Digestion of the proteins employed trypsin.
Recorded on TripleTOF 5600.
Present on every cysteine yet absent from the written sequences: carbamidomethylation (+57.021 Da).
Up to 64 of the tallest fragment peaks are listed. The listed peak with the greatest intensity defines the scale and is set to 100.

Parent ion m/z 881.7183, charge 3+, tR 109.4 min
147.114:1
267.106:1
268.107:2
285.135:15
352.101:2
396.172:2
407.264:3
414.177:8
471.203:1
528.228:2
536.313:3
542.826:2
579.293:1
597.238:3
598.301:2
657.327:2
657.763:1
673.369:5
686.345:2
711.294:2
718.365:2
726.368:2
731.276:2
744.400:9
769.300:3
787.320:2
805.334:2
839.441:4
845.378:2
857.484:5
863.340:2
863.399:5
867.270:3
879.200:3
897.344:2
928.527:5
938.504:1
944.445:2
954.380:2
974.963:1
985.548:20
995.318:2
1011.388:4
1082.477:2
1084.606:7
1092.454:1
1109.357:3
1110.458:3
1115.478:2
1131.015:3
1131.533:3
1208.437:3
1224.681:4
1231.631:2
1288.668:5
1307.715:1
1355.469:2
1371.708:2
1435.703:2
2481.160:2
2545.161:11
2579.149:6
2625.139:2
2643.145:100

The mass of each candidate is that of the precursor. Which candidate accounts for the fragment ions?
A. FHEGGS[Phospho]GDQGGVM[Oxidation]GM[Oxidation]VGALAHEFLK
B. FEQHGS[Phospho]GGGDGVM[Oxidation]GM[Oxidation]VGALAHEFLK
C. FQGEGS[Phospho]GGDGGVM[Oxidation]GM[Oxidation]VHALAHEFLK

FHEGGS[Phospho]GDQGGVM[Oxidation]GM[Oxidation]VGALAHEFLK, labeled A. The counts of b and y ions that match are 24 for A, 16 for B and 7 for C.

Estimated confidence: very strong, 99%
Annotation:
mz,ion
147.114,y1
407.264,y3
536.313,y4
673.369,y5
744.400,y6
857.484,y7
928.527,y8
985.548,y9
1084.606,y10
1231.631,y11
1288.668,y12
1435.703,y13
718.365,y13 2+
974.963,y19 2+
1115.478,y22 2+
285.135,b2
414.177,b3
471.203,b4
528.228,b5
867.270,b8
995.318,b9
1109.357,b11
1208.437,b12
1355.469,b13
1371.708,y13-CH4SO
1131.015,y23-H3PO4 2+
396.172,b3-H2O
597.238,b6-H3PO4
769.300,b8-H3PO4
897.344,b9-H3PO4
954.380,b10-H3PO4
1011.388,b11-H3PO4
1110.458,b12-H3PO4
657.763,b14-H3PO4 2+
731.276,b15-H3PO4 2+
2643.145,precursor
267.106,internal-HE
352.101,internal-M[Oxidation]GM[Oxidation]